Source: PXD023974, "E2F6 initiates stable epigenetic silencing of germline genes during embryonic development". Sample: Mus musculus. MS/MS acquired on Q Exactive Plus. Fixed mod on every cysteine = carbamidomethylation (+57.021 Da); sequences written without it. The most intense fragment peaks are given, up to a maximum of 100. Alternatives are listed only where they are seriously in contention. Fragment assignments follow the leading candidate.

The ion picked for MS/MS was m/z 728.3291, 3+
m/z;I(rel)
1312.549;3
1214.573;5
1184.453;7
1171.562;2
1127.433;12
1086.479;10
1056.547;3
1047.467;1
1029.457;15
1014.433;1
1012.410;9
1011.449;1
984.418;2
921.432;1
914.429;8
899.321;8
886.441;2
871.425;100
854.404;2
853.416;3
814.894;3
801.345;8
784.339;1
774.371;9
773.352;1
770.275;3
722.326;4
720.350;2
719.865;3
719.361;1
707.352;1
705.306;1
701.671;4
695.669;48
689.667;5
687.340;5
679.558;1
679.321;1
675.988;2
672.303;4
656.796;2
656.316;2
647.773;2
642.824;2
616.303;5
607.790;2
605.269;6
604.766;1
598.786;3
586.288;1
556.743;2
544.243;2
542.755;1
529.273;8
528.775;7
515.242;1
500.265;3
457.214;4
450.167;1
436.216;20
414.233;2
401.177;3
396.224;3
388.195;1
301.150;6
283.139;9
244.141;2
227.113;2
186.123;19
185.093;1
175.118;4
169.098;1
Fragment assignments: [(871.425, "y(8)"), (695.669, "precursor-H3PO4^3"), (436.216, "y(8)^2"), (186.123, "internal GK"), (1029.457, "b(10)-H3PO4"), (1127.433, "b(10)"), (1086.479, "b(11)-H3PO4"), (774.371, "y(7)"), (1012.410, "b(9)"), (899.321, "b(8)"), (914.429, "b(9)-H3PO4"), (801.345, "b(8)-H3PO4"), (529.273, "y(4)"), (528.775, "y(10)^2"), (1184.453, "b(11)"), (301.150, "internal DGK"), (1214.573, "b(12)-H3PO4"), (687.340, "y(6)"), (616.303, "y(5)"), (175.118, "y(1)"), (457.214, "b(5)-H3PO4"), (722.326, "precursor-H2O^3"), (672.303, "b(7)-H3PO4"), (1312.549, "b(12)"), (770.275, "b(7)"), (401.177, "b(8)-H3PO4^2"), (500.265, "y(9)^2"), (1056.547, "y(10)"), (814.894, "y(15)^2"), (853.416, "y(8)-H2O"), (244.141, "b(2)"), (1171.562, "y(11)"), (607.790, "b(12)-H3PO4^2"), (544.243, "b(6)-H3PO4"), (656.316, "b(13)-H3PO4^2"), (854.404, "y(8)-NH3"), (642.824, "y(12)^2"), (984.418, "a(9)"), (414.233, "internal LDGK"), (647.773, "b(12)-H2O^2"), (227.113, "b(2)-NH3"), (586.288, "y(11)^2"), (388.195, "b(4)"), (707.352, "y(13)^2"), (705.306, "b(13)^2"), (784.339, "b(15)^2"), (185.093, "internal PS"), (450.167, "b(8)^2"), (921.432, "y(18)-H3PO4^2")]
Candidate: SRSGS(ph)SQELDGKPSASPQER - leaning, 80%; SRS(ph)GSSQELDGKPSASPQER - doubtful, 10%; SRSGSS(ph)QELDGKPSASPQER - doubtful, 5%
Protein's organism: Mus musculus